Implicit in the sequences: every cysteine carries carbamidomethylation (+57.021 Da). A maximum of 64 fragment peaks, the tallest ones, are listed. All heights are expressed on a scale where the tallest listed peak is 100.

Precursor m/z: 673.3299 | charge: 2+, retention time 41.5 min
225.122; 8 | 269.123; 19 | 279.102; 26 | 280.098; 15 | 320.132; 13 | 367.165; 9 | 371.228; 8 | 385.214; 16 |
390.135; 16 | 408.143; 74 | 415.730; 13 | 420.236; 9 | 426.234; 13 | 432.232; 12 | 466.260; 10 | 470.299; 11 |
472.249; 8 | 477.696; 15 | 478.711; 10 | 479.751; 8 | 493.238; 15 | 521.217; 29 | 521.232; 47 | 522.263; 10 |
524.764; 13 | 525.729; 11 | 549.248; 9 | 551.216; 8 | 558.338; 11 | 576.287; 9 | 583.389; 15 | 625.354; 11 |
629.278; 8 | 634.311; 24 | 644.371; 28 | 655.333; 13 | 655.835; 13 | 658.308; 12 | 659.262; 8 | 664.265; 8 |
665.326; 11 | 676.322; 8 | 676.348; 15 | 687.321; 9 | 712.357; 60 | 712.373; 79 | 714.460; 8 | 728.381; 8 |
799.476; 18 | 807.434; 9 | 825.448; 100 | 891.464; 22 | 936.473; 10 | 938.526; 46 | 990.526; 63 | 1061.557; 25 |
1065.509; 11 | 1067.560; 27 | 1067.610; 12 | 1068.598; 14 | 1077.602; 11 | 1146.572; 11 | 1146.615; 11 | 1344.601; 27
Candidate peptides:
1) YDEIIKEVSSY, 0.99
Modified residues: none | Chemical formula: C61H92N12O22 | Calculated mass: 1344.6449 Da | Precursor mass error: +0.2 ppm | Intensity explained: 42% | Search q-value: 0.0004 | Neutral mass: 1344.645 Da | Peptide ends: one end was not made by the enzyme | Residues the ladder does not order: Y1-D2, K6-E7, S9-Y11
Fragment annotation:
225.122; 8 "unknown" | 269.123; 19 "unknown" | 279.102; 26 "b2" | 280.098; 15 "unknown" | 320.132; 13 "unknown" | 367.165; 9 "unknown" | 371.228; 8 "unknown" | 385.214; 16 "unknown" |
390.135; 16 "b3-H2O" | 408.143; 74 "b3" | 415.730; 13 "unknown" | 420.236; 9 "unknown" | 426.234; 13 "unknown" | 432.232; 12 "unknown" | 466.260; 10 "unknown" | 470.299; 11 "internal IKEV" |
472.249; 8 "unknown" | 477.696; 15 "unknown" | 478.711; 10 "unknown" | 479.751; 8 "unknown" | 493.238; 15 "unknown" | 521.217; 29 "b4" | 521.232; 47 "unknown" | 522.263; 10 "unknown" |
524.764; 13 "unknown" | 525.729; 11 "unknown" | 549.248; 9 "unknown" | 551.216; 8 "unknown" | 558.338; 11 "unknown" | 576.287; 9 "unknown" | 583.389; 15 "unknown" | 625.354; 11 "unknown" |
629.278; 8 "unknown" | 634.311; 24 "b5" | 644.371; 28 "unknown" | 655.333; 13 "unknown" | 655.835; 13 "unknown" | 658.308; 12 "unknown" | 659.262; 8 "unknown" | 664.265; 8 "unknown" |
665.326; 11 "unknown" | 676.322; 8 "unknown" | 676.348; 15 "unknown" | 687.321; 9 "unknown" | 712.357; 60 "y6" | 712.373; 79 "unknown" | 714.460; 8 "unknown" | 728.381; 8 "unknown" |
799.476; 18 "unknown" | 807.434; 9 "y7-H2O" | 825.448; 100 "y7" | 891.464; 22 "b7" | 936.473; 10 "unknown" | 938.526; 46 "y8" | 990.526; 63 "b8" | 1061.557; 25 "unknown" |
1065.509; 11 "unknown" | 1067.560; 27 "y9" | 1067.610; 12 "unknown" | 1068.598; 14 "unknown" | 1077.602; 11 "unknown" | 1146.572; 11 "b10-H2O" | 1146.615; 11 "unknown" | 1344.601; 27 "unknown"

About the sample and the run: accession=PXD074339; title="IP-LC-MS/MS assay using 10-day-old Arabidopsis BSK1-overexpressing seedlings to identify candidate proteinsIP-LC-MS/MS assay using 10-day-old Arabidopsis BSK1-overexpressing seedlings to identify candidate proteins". Source organism: Arabidopsis thaliana. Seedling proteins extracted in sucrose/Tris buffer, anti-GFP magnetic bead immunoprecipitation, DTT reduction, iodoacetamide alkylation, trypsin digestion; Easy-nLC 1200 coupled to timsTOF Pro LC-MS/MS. Recorded for this sample: material: seedlings; time: 10 days; extract: anti-GFP immunoprecipitation. Proteins were cut into peptides with trypsin. The instrument in this experiment was timsTOF Pro; ions were fragmented by CID.